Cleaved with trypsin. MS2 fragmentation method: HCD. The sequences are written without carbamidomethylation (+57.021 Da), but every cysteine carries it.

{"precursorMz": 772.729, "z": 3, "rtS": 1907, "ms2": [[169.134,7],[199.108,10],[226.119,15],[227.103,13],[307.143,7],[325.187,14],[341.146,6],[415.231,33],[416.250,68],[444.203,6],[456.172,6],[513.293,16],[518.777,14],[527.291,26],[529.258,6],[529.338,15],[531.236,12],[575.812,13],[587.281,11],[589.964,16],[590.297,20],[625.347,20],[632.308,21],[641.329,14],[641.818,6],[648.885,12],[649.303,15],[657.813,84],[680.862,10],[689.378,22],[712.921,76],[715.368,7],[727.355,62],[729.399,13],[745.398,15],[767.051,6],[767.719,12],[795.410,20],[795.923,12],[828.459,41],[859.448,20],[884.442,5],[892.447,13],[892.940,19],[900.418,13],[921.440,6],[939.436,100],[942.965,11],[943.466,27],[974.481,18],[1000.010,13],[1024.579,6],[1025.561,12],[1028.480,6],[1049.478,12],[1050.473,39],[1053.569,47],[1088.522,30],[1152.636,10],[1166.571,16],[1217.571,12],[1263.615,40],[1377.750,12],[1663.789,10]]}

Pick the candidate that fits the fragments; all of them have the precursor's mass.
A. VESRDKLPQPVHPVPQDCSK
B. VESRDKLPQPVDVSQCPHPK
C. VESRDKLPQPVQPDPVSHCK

Selected: C, VESRDKLPQPVQPDPVSHCK. A count of matched b and y ions gives 10 for A, 10 for B and 18 for C.

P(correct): 99%
Fragment annotation: 939.436 -> y8, 727.355 -> y6, 1053.569 -> b9, 828.459 -> b7, 1263.615 -> y11, 1050.473 -> y9-17, 527.291 -> b9^2, 689.378 -> b12^2, 632.308 -> y11^2, 625.347 -> b11^2, 795.410 -> b14^2, 1166.571 -> y10, 226.119 -> int. PQ, 325.187 -> int. QPV, 518.777 -> b9-17^2, 729.399 -> b13-17^2, 575.812 -> b10^2, 1377.750 -> b12, 1049.478 -> y9-18, 531.236 -> y4, 587.281 -> b5, 680.862 -> b12-17^2, 307.143 -> y2, 715.368 -> b6, 444.203 -> y3, 767.051 -> precursor-17^3, 341.146 -> int. QPD